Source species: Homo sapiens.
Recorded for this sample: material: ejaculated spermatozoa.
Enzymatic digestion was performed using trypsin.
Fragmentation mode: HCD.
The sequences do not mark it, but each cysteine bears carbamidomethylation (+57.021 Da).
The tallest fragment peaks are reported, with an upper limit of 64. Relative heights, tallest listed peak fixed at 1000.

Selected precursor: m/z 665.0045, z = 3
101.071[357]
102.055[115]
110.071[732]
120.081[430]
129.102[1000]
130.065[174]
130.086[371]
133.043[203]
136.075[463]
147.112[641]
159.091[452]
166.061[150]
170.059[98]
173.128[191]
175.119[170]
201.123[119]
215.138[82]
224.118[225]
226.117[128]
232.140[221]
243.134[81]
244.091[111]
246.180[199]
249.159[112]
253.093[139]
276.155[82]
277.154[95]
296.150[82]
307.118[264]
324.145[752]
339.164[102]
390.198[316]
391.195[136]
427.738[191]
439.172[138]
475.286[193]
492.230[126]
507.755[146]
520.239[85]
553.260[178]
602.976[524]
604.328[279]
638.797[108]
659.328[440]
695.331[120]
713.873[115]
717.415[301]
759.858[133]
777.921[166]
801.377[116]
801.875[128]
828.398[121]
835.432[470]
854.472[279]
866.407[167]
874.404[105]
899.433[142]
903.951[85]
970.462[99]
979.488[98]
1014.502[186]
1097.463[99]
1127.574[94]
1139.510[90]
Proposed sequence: WHDKGELLCHLETQVK
Confidence: secure, 99%
Modifications: only the fixed ones; Theoretical neutral mass: 1991.9887 Da; Share of listed intensity explained: 69%; Bond coverage: 12 of 15; Protein: Leucine-rich repeat and coiled-coil domain-containing protein 1 (LRRCC1, Q9C099); Location: 907-922; Order not shown by the fragments: G5-L7, T13-Q14
Fragment matches: 129.102 y1-H2O; 324.145 b2; 110.071 imm H; 147.112 y1; 602.976 y15^3; 835.432 y14^2; 159.091 imm W; 659.328 precursor-NH3^3; 130.086 y1-NH3; 101.071 imm Q; 717.415 y6; 854.472 y7; 604.328 y5; 133.043 imm C(cam); 246.180 y2; 475.286 y4; 427.738 y7^2; 1014.502 y8; 866.407 b7; 777.921 y13^2; 507.755 y8^2; 253.093 int. HD; 439.172 b3; 759.858 b12^2; 801.875 b13-NH3^2; 695.331 b11^2; 801.377 b13-H2O^2; 713.873 y12^2; 102.055 imm E; 638.797 b10^2; 874.404 b14^2; 979.488 b8; 1127.574 y9; 1139.510 b9; 903.951 y15^2; 215.138 int. EL-CO; 296.150 a2; 243.134 int. EL